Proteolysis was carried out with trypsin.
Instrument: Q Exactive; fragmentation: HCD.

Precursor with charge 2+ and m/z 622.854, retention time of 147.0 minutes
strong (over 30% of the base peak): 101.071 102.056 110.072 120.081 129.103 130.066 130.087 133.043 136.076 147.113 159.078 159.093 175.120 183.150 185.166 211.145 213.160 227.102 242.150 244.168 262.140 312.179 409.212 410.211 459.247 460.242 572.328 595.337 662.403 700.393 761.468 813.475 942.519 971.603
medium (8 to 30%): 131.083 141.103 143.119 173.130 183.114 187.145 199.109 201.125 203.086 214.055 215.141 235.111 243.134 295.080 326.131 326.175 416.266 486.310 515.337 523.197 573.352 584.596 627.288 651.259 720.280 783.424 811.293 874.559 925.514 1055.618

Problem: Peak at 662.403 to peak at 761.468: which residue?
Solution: The two peaks differ by 99.065; this matches valine (V), residue mass 99.068.

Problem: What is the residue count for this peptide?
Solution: Length: 12 residues.

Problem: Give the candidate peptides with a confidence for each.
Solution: SADPIVFVAAVR [0.99]

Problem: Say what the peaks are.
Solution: 120.081 [Imm-F], 131.083 [a2], 159.078 [b2], 175.120 [y1], 416.266 [y4], 486.310 [y9^2], 515.337 [y5], 662.403 [y6], 761.468 [y7], 874.559 [y8], 971.603 [y9]
Probably mixed in: M[Oxidation]M[Oxidation]LDQC[Carbamidomethyl]LELQLFHR/3 at m/z 622.63, with 295.080 [b2], 312.179 [y2], 459.247 [y3], 523.197 [b4], 700.393 [y5], 813.475 [y6], 942.519 [y7]